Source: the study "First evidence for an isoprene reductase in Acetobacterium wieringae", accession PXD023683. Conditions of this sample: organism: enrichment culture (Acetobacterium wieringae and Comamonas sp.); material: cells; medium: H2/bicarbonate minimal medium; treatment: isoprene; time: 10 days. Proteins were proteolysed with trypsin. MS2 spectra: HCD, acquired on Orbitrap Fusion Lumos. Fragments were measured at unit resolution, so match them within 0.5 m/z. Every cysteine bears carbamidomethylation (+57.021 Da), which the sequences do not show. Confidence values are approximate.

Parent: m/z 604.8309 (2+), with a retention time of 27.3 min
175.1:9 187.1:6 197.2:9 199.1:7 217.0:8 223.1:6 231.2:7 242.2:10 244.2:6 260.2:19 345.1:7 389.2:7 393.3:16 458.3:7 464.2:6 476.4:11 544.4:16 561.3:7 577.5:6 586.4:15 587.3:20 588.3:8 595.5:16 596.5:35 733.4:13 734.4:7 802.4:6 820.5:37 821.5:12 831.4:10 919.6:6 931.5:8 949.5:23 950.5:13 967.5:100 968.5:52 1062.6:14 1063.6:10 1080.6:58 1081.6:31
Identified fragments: y2 +LK 260.2, y7 820.5, y8 +F 967.5, y9 +L 1080.6, b2 +KL 242.2, b8 949.5, b9 +L 1062.6, y5-H2O 586.4, b8-H2O 931.5, a5 577.5, y4 or b4 476.4, b5-H2O or y5-NH3 587.3, y6 or b6 733.4, y7 isotope 821.5, y8 isotope 968.5, y9 isotope 1081.6
Peptide matches: {"KLFSEQSELK": "almost certain"}
Theoretical neutral mass: 1207.6449 Da
Precursor mass error: +2.0 ppm
Intensity explained: 65%
Backbone bonds with an ion: 5 of 9
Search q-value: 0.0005